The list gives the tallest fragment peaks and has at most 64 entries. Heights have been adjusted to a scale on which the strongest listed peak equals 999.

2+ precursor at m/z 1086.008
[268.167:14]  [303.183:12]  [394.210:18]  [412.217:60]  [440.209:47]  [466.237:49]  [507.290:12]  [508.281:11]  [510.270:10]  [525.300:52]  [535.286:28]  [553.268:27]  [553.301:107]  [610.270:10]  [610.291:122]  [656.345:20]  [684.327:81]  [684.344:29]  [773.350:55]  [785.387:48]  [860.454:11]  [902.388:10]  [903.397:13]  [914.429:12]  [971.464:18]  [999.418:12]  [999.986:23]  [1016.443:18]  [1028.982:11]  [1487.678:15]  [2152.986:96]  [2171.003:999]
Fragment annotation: GPI internal = 268.167, y2 = 303.183, a5 = 412.217, b5 = 440.209, y3 = 466.237, a6 = 525.300, b6-H2O = 535.286, y4 = 553.268, b6 = 553.301, y5 = 610.291, a7 = 656.345, b7 = 684.344, y6 = 773.350, b8 = 785.387, y7 = 902.388, y15-NH3²⁺ = 914.429, y16²⁺ = 971.464, y8-NH3 = 999.418, y17²⁺ = 999.986, y8 = 1016.443, y12 = 1487.678, precursor = 2171.003
Peptide call: N[+0.9840]GGPILMTQLENEYGSYQR [95%]
Elemental formula: C93H143N25O33S
Cleavages seen: 13 of 18
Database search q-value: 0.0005
Source protein: Beta-galactosidase (Amuc_0771, B2UQ71)
Position in protein: 192-210
Precursor neutral mass: 2170.001 Da
Stretches of unproven order: N1-G2, P4-I5, Q9-E11, Q18-R19

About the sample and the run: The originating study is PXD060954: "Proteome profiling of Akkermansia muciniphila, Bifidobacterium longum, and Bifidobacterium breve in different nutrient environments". Biological source: Akkermansia muciniphila ATCC BAA-835. Proteolysis: trypsin. Measurements were performed with timsTOF Pro as the instrument.